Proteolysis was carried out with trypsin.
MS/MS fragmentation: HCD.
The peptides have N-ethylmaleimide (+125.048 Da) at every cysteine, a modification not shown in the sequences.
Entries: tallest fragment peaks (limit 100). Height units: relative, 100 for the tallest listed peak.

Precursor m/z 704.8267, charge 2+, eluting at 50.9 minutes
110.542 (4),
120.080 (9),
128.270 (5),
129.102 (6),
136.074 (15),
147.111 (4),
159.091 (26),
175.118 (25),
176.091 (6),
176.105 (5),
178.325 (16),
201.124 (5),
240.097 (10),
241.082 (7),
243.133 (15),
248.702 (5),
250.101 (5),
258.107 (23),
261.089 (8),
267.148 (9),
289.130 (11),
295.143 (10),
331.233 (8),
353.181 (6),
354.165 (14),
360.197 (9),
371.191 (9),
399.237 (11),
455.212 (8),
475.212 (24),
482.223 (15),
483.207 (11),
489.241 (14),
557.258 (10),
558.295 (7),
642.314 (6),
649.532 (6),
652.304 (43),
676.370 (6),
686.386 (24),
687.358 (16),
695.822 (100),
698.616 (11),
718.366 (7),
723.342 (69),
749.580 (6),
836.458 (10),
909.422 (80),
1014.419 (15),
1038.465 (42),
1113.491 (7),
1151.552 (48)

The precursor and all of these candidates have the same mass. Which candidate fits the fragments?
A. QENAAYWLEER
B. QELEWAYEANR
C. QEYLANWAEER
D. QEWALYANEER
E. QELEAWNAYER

B - QELEWAYEANR.

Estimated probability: 0.99
Fragment annotation: 136.074 imm. Y; 159.091 imm. W; 175.118 y1; 240.097 b2-H2O; 241.082 b2-NH3; 243.133 internal EL; 258.107 b2; 353.181 b3-H2O; 354.165 b3-NH3; 360.197 y3; 371.191 b3; 455.212 y7²⁺; 482.223 b4-H2O; 483.207 b4-NH3; 489.241 y4; 652.304 y5; 695.822 p-H2O²⁺; 723.342 y6; 909.422 y7; 1038.465 y8; 1151.552 y9